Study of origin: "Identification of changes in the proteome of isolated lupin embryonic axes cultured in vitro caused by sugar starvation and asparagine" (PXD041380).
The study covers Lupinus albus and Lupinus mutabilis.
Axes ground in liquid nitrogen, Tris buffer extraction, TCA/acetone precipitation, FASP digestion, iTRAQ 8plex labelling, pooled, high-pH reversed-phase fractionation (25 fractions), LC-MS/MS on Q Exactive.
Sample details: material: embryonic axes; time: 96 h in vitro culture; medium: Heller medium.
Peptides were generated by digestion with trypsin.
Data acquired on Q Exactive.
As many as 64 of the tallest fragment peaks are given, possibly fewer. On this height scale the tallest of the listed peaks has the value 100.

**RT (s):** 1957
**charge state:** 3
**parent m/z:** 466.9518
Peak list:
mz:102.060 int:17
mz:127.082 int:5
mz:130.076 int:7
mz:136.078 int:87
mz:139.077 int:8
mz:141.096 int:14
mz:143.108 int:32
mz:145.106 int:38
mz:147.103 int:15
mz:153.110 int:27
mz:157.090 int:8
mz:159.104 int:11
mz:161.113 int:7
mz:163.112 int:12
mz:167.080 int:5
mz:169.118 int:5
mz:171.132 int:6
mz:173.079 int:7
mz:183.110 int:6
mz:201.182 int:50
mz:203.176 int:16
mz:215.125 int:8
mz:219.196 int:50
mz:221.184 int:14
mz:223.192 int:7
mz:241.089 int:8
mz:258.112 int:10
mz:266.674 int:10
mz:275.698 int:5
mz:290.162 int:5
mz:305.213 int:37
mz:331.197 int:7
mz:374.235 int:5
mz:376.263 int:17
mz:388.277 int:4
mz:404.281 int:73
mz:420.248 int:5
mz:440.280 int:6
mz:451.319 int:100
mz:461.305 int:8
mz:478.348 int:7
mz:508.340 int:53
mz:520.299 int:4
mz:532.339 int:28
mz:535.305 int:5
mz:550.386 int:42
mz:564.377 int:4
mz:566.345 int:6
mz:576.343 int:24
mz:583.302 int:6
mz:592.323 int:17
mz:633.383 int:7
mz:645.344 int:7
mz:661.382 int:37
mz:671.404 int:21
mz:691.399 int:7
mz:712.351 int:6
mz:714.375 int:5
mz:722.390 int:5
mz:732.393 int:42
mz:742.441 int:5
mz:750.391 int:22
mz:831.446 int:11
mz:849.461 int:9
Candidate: (itraq8)-VGDSSVVK(itraq8)
Confidence: 60%
Other contenders: something unlisted - 40%
Neutral mass: 1397.834 Da
What each peak is: 451.319 -> y1; 404.281 -> b1; 550.386 -> y2; 305.213 -> whole tag; 750.391 -> b5; 831.446 -> b6-18; 849.461 -> b6; 461.305 -> b2; 645.344 -> b4-18; 275.698 -> y2^2+